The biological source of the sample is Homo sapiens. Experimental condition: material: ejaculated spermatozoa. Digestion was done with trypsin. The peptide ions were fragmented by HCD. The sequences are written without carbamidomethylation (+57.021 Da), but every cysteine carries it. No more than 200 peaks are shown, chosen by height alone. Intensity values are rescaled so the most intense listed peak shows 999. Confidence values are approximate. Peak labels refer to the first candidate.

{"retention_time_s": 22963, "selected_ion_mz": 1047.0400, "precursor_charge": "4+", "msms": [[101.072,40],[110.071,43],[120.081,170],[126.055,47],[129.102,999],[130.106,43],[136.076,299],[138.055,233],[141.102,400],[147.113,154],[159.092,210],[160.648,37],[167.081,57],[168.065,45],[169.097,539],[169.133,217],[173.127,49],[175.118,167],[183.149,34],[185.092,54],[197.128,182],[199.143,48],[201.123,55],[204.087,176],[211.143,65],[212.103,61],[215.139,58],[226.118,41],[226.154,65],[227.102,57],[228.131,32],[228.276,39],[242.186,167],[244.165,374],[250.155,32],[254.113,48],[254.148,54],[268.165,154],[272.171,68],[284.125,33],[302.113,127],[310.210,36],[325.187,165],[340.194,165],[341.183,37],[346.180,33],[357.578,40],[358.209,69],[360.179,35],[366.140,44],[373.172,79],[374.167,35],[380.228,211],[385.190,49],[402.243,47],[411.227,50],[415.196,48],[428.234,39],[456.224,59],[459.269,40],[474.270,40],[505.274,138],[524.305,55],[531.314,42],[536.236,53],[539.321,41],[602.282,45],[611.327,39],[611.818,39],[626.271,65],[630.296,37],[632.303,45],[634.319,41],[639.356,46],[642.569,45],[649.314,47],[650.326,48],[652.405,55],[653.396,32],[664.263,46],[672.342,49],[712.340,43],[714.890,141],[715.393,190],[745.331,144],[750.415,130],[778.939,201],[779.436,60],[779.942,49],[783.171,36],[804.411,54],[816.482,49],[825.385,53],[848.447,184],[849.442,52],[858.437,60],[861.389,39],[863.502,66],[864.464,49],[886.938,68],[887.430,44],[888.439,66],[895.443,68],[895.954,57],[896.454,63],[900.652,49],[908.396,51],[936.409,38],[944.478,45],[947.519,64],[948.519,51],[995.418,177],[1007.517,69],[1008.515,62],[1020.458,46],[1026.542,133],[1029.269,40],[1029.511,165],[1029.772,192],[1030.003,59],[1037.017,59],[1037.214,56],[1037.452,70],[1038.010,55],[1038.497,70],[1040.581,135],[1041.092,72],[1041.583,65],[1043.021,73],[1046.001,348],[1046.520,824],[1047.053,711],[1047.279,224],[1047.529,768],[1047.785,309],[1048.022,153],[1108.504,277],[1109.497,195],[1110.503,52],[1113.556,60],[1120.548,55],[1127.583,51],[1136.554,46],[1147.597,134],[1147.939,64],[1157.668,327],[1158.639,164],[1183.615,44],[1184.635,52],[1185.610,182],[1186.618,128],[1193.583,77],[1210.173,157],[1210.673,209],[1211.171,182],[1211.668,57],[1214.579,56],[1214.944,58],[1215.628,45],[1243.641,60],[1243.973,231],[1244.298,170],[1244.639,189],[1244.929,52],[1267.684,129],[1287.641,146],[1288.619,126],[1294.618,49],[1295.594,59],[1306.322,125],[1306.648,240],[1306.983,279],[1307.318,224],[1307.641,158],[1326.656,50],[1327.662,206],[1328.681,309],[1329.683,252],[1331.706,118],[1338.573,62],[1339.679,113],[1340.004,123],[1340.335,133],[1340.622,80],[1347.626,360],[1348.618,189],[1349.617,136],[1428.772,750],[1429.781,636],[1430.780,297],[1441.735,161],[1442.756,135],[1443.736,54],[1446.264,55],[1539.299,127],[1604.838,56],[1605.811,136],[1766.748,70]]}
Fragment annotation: 147.113: y1, 244.165: y2, 358.209: y3, 505.274: y4, 634.319: y5, 848.447: y7, 947.519: y8, 474.270: y8(2+), 1157.668: y10, 1331.706: y12, 1428.772: y13, 714.890: y13(2+), 778.939: y14(2+), 1040.581: y19(2+), 1210.173: y22(2+), 1185.610: y31(3+), 1243.641: y33(3+), 1306.322: y35(3+), 169.097: b2, 268.165: b3, 325.187: b4, 456.224: b5, 630.296: b7, 745.331: b8, 995.418: b10, 1108.504: b11, 129.102: y1-H2O, 226.154: y2-H2O, 341.183: y3-NH3, 250.155: b3-H2O, 141.102: a2, 428.234: a5, 167.081: int PS-H2O, 169.133: int PV-CO, 173.127: int VT-CO, 183.149: int PL-CO, 185.092: int PS, 197.128: int PV, 201.123: int VT, 211.143: int PL, 212.103: int NP, 215.139: int TL, 227.102: int PE, 242.186: int LK, 254.148: int PVG, 302.113: int WD, 310.210: int PLV, 385.190: int PVGM, 415.196: int IWD, 524.305: int PELAL, 652.405: int PELALK, 120.081: Imm-F, 136.076: Imm-Y, 159.092: Imm-W, 130.106: y1-H2O+i, 715.393: y13(2+)+i, 779.436: y14(2+)+i, 779.942: y14(2+)+2i, 948.519: y8+i, 1041.092: y19(2+)+i, 1210.673: y22(2+)+i, 1211.171: y22(2+)+2i, 1211.668: y22(2+)+3i, 1243.973: y33(3+)+i, 1244.298: y33(3+)+2i, 1244.639: y33(3+)+3i, 1306.648: y35(3+)+i, 1306.983: y35(3+)+2i, 1307.318: y35(3+)+3i, 1429.781: y13+i, 1430.780: y13+2i
ID: APVGMSSDSYIWDLENPNKPELALKPSSPLVTLEFNPK with an M+1 precursor (tentative) or APVGMSSDSYIWDLEN(deam)PNKPELALKPSSPLVTLEFNPK (doubtful)
Protein match: Dynein axonemal intermediate chain 2 (DNAI2, Q9GZS0)
Position in protein: 190-227
Organism: Homo sapiens